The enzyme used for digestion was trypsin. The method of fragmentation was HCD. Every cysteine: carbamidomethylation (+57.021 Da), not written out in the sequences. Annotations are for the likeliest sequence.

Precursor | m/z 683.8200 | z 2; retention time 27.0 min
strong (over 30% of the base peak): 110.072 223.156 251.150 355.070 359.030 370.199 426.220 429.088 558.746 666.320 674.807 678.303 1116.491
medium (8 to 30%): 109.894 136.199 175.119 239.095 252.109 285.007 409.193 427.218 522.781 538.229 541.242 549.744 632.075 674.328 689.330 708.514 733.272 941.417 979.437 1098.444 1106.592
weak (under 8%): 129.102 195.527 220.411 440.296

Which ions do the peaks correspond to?
175.119 [y1 +R], 426.220 [y3 +HN], 541.242 [y4 +N(+0.98)], 678.303 [y5 +H], 979.437 [y8 +SVD], 1116.491 [y9 +H], 558.746 [y9++], 251.150 [b2 +HL], 689.330 [b6], 941.417 [b8 +HN(+0.98)], 409.193 [y3-NH3], 549.744 [y9-H2O++], 370.199 [b3-H2O], 223.156 [a2], 674.807 [parent-H2O++], 252.109 [internal HN], 110.072 [immonium H]

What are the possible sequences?
HLHSVDHN(+0.98)HNR
Reliability: 0.98